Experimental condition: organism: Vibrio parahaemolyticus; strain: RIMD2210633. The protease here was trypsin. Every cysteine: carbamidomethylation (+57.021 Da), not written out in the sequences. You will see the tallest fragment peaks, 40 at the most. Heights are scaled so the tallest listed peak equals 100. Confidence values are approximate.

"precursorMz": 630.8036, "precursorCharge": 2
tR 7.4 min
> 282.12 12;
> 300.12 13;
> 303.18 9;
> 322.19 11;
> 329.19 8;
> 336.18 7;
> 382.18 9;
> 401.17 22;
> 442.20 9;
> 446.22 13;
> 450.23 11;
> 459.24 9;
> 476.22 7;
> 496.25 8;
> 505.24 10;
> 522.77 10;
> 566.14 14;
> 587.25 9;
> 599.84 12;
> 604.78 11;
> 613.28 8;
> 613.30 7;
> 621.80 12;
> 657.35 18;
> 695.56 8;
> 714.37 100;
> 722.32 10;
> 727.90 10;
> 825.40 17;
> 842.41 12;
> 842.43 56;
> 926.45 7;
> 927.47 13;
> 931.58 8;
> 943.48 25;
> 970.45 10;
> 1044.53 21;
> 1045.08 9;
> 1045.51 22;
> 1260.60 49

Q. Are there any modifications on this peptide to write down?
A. No modifications to list.

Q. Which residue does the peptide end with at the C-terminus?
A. Arginine, i.e. R.

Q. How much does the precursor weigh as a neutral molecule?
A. 1259.593 Da, the result of (m/z minus 1.00728) times 2.

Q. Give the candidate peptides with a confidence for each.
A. SETTQGPTHFR
Posterior probability: 0.99

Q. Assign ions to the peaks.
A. 322.19 [y2 +FR], 459.24 [y3 +H], 657.35 [y5 +PT], 714.37 [y6 +G], 842.43 [y7 +Q], 943.48 [y8 +T], 1044.53 [y9 +T], 522.77 [y9++], 825.40 [y7-NH3], 926.45 [y8-NH3], 300.12 [b3-H2O], 401.17 [b4-H2O], 621.80 [precursor-H2O++], 1260.60 [precursor]